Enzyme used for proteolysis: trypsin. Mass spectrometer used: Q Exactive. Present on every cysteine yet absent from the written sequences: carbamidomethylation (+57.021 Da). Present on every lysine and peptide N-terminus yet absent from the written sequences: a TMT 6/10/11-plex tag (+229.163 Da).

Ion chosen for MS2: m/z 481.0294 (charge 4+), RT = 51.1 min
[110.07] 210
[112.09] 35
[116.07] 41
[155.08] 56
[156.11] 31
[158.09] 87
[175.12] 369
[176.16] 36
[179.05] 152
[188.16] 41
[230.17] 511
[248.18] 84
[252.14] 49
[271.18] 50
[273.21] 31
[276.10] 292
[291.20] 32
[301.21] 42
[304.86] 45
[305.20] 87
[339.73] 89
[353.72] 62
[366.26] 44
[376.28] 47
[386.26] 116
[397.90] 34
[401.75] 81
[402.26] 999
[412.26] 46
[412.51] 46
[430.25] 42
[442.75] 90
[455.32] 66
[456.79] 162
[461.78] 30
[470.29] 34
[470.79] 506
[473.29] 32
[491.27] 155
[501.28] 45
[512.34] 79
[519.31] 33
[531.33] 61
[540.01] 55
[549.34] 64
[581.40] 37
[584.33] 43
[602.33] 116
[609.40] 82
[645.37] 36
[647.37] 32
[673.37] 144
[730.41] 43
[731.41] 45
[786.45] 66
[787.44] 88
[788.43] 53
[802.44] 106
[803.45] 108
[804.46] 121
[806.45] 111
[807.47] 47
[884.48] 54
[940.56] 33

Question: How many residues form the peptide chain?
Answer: It has 11 residues.

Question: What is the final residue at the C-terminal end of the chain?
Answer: The residue is cysteine (C).

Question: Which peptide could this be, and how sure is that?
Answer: KTDHPPGPKPC (confident)

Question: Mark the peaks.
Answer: 402.26 b3++ | 230.17 intact tag | 470.79 b4++ | 276.10 y2 | 110.07 Imm-H | 491.27 y7++ | 179.05 y1 | 442.75 y6++ | 787.44 y5 | 609.40 internal PGPK | 512.34 internal GPK | 455.32 internal PK | 549.34 b9+++ | 155.08 internal PG | 884.48 y6 | 252.14 internal PPG | 730.41 y4 | 430.25 b8+++ | 397.90 b7+++ | 940.56 b4 | 519.31 b5++ | 461.78 b4-H2O++

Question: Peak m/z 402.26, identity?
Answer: The signal at m/z 402.26 is annotated b3++: the first 3 residues (KTD), charge 2+.

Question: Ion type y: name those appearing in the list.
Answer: y1, y2, y4, y5, y6 and y7.

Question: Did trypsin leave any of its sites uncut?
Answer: The number of missed sites is 1: after K1.